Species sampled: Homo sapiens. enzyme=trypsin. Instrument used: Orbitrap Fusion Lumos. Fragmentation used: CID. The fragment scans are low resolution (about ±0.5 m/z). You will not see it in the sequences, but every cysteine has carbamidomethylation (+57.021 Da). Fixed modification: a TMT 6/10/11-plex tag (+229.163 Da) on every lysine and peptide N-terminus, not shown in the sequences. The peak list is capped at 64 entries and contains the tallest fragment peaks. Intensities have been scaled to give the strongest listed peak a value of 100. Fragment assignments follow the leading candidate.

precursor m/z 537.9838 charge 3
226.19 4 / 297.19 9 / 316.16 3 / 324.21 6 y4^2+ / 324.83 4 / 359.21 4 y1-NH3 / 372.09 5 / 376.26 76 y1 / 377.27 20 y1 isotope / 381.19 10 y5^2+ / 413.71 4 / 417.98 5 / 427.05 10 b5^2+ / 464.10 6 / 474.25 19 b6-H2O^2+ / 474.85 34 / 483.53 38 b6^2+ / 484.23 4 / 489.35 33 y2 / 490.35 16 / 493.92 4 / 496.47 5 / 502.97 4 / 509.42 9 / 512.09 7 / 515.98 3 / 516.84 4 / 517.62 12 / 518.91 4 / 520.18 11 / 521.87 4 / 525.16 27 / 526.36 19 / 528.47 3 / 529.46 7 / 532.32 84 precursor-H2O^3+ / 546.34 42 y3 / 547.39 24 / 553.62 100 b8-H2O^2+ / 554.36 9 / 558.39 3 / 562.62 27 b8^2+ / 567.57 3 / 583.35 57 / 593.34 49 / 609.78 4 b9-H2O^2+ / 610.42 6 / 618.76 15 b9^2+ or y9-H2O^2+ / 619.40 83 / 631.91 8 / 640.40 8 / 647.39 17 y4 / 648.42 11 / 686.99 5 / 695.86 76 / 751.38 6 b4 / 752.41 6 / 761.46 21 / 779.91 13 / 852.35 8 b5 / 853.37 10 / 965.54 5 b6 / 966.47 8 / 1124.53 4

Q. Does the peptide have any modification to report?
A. Negative.

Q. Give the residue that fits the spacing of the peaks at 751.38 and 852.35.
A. Spacing 100.97 -> threonine (T), residue mass 101.05.

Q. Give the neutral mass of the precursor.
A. Take the m/z, subtract 1.00728, multiply what remains by 3, and you get 1610.930 Da.

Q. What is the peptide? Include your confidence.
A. {"QTEYTLTGLK": 0.99}